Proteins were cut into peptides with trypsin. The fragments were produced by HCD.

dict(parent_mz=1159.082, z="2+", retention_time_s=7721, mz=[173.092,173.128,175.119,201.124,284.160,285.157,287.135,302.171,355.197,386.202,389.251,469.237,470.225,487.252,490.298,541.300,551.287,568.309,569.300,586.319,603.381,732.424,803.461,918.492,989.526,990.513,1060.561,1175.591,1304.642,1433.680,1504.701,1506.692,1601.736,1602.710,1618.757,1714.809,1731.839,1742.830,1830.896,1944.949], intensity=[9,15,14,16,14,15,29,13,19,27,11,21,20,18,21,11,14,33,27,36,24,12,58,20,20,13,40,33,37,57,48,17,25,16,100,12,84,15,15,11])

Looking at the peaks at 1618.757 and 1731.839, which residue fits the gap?
The match is leucine or isoleucine (L/I): gap 113.082, residue mass 113.084.

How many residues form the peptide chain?
Length: 22 residues.

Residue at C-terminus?
Arginine, R.

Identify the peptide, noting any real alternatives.
* SITANVINAEEDAADAELTLTR	99%

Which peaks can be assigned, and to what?
  173.092 TA internal
  173.128 a2
  175.119 y1
  201.124 b2
  284.160 b3-H2O
  285.157 ANV internal
  287.135 TAN internal
  302.171 b3
  355.197 b4-H2O
  386.202 TANV internal
  389.251 y3
  469.237 b5-H2O
  470.225 b5-NH3
  487.252 b5
  490.298 y4
  568.309 b6-H2O
  586.319 b6
  603.381 y5
  732.424 y6
  803.461 y7
  918.492 y8
  989.526 y9
  1060.561 y10
  1175.591 y11
  1304.642 y12
  1433.680 y13
  1504.701 y14
  1601.736 y15-NH3
  1618.757 y15
  1731.839 y16
  1830.896 y17
  1944.949 y18

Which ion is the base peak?
m/z 1618.757 corresponds to y15, i.e. the last 15 residues (NAEEDAADAELTLTR), charge 1+.

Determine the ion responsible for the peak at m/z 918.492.
The ion y8 accounts for m/z 918.492: the last 8 residues (DAELTLTR), charge 1+.

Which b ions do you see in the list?
b2, b3, b5 and b6.